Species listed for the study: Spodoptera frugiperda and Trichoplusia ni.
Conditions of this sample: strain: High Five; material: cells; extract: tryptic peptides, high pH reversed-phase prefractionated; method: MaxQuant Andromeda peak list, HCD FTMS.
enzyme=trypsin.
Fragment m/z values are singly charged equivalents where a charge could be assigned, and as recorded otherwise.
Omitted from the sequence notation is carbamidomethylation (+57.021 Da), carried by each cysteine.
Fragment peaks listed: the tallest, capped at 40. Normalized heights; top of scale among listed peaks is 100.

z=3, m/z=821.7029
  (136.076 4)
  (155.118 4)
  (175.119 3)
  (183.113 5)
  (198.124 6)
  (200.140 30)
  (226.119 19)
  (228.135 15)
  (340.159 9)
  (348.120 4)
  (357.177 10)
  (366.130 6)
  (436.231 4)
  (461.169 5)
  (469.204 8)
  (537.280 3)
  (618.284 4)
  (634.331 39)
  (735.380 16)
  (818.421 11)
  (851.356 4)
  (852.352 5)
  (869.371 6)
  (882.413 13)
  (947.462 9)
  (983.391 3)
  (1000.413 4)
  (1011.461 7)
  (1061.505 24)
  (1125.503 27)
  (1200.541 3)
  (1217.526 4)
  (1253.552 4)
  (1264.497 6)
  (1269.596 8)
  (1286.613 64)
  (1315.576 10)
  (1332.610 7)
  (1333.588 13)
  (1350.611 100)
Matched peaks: 136.076 (imm. Y), 175.119 (y1), 198.124 (internal-PQ-28), 200.140 (a2), 226.119 (internal-PQ), 228.135 (b2), 340.159 (internal-PQN), 348.120 (internal-DSY-18), 357.177 (b3), 366.130 (internal-DSY), 436.231 (y3), 469.204 (internal-PQNE), 537.280 (y4), 618.284 (y10-18^2+), 634.331 (y5), 735.380 (y6), 818.421 (y7-64), 851.356 (b7-18), 852.352 (b7-17), 869.371 (b7), 882.413 (y7), 947.462 (y8-64), 983.391 (b8-17), 1000.413 (b8), 1011.461 (y8), 1061.505 (y9-64), 1125.503 (y9), 1253.552 (y10), 1286.613 (y11-64), 1332.610 (y11-18), 1333.588 (y11-17), 1350.611 (y11)
Putative peptide: NIEFDSYMIPQNEM[Oxidation]TPTNFR (99%)
Mods: oxidation on M14 | Error: -0.6 ppm | Intensity explained: 92%